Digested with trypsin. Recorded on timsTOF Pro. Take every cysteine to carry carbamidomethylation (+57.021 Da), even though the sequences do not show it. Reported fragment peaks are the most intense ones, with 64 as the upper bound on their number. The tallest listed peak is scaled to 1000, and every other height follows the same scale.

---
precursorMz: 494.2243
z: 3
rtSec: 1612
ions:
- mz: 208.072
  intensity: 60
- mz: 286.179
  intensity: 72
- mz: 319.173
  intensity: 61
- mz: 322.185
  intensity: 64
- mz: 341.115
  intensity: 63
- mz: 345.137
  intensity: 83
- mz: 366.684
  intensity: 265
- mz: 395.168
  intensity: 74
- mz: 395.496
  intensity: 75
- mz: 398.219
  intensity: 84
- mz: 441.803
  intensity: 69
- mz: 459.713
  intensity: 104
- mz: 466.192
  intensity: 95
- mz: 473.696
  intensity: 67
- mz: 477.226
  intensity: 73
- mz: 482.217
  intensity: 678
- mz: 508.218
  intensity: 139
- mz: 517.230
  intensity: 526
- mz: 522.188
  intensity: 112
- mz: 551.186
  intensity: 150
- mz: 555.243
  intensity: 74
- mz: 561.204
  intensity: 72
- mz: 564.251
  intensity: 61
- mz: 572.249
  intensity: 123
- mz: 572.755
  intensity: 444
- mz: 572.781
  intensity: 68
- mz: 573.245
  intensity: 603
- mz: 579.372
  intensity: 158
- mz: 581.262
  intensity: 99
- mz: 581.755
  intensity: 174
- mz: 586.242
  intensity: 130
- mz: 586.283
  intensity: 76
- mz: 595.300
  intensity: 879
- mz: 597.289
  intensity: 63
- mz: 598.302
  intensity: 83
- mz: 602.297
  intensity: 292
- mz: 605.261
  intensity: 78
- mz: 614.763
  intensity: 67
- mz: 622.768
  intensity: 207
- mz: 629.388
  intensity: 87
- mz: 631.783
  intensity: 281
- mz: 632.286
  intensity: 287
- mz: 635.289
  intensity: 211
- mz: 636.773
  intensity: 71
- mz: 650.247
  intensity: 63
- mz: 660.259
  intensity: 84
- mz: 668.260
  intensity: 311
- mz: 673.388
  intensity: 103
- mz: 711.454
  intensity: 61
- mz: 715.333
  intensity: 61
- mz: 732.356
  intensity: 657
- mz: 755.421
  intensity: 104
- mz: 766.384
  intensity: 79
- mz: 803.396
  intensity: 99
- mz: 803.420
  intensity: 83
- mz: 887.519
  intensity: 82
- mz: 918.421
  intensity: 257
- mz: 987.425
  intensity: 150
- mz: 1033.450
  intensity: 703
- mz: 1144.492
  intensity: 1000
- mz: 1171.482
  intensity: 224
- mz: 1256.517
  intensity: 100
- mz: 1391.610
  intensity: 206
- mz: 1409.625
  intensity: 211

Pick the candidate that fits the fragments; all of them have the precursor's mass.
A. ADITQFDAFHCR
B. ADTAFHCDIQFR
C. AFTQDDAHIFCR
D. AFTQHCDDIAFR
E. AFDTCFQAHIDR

Option C: AFTQDDAHIFCR. The b and y ions that match come to 1 for A, 3 for B, 12 for C, 6 for D and 2 for E.

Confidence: 0.99
Peak annotations:
internal AHI 322.185
internal TQD 345.137
y(5)^2 366.684
internal HIF 398.219
y(7)^2 459.713
y(3) 482.217
y(8)-18^2 508.218
y(8)^2 517.230
y(9)-18^2 572.249
y(9)^2 581.262
y(4) 595.300
y(10)-18^2 622.768
y(10)^2 631.783
y(10)^2 13C 632.286
b(6)-18 660.259
y(5)-17 715.333
y(5) 732.356
y(6) 803.396
y(7) 918.421
y(8) 1033.450
y(9)-17 1144.492
y(11)-18 1391.610
y(11) 1409.625